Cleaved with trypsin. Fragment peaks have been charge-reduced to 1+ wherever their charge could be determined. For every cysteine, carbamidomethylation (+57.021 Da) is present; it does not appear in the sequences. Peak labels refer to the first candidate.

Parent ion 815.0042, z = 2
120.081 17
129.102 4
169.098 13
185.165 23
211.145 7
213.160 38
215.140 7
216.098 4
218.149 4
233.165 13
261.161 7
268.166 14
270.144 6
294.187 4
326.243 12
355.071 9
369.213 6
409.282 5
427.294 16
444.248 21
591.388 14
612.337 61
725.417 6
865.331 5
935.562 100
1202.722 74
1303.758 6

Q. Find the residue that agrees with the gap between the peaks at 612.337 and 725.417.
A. Observed 113.080, residue mass 113.084, matched to leucine or isoleucine (L/I).

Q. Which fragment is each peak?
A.
y2+ +AK: 218.149
y4+ +PE: 444.248
y6+ +PA: 612.337
y7+ +L: 725.417
y9+ +PL: 935.562
y12+ +PAV: 1202.722
y13+ +T: 1303.758
b2+ +LV: 213.160
b3+ +L: 326.243
b4+ +T: 427.294
y1-H2O+: 129.102
b4-H2O+: 409.282
a2+: 185.165
internal-PA: 169.098
internal-PL: 211.145
internal-LT: 215.140
internal-PAV: 268.166
internal-TPA: 270.144
internal-TPAV: 369.213
internal-PAVPLL: 591.388

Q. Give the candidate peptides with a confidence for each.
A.
1) LVLTPAVPLLPAPEAK [99%]

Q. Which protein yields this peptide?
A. Kelch-like protein 40b (LOC113498771, A0A7E5W279, Trichoplusia ni), residues 270 to 285.

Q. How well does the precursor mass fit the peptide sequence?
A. Since the calculated m/z is 815.0029, the error works out to +1.6 ppm.

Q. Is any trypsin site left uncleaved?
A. Missed cleavages: none.